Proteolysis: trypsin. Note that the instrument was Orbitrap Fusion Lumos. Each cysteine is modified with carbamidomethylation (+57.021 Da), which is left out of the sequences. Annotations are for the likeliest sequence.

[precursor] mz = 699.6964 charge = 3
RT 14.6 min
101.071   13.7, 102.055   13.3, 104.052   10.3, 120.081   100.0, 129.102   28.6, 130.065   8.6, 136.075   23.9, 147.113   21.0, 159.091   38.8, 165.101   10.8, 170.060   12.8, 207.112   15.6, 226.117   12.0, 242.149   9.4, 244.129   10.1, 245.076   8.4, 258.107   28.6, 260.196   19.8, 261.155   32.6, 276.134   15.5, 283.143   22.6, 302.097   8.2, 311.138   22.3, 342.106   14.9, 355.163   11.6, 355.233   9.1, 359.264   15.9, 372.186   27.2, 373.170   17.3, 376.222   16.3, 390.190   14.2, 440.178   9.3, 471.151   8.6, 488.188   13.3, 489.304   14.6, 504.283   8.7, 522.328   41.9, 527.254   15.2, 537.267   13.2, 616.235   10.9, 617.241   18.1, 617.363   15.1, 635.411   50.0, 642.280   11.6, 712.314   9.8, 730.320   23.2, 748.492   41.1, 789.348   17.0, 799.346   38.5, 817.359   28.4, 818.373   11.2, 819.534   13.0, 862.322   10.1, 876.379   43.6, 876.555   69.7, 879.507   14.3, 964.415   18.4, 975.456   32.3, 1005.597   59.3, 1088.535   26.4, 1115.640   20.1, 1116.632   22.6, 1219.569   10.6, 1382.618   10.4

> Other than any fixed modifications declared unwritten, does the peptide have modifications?
No reportable modification.

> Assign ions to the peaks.
imm Q (101.071), imm E (102.055), imm F (120.081), y1-H2O (129.102), imm Y (136.075), y1 (147.113), b2-H2O (226.117), internal GAI (242.149), b2 (244.129), internal ED (245.076), internal QE (258.107), y2 (260.196), internal FQ (276.134), b3-H2O (355.163), internal GAII (355.233), y3 (359.264), b3 (373.170), internal IYV (376.222), internal IIYV (489.304), y4 (522.328), b5 (617.241), y5 (635.411), b6-H2O (712.314), b6 (730.320), y6 (748.492), b7-H2O (799.346), b7 (817.359), y7 (819.534), y8 (876.555), b8 (964.415), y9 (1005.597), y10-H2O (1115.640), y10-NH3 (1116.632)

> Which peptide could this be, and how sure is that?
DKEDELSFQEGAIIYVIK (0.99)

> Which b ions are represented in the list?
b2, b3, b5, b6, b7 and b8.

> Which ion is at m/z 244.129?
The ion observed at m/z 244.129 is b2. It represents the first 2 residues (DK), charge 1+.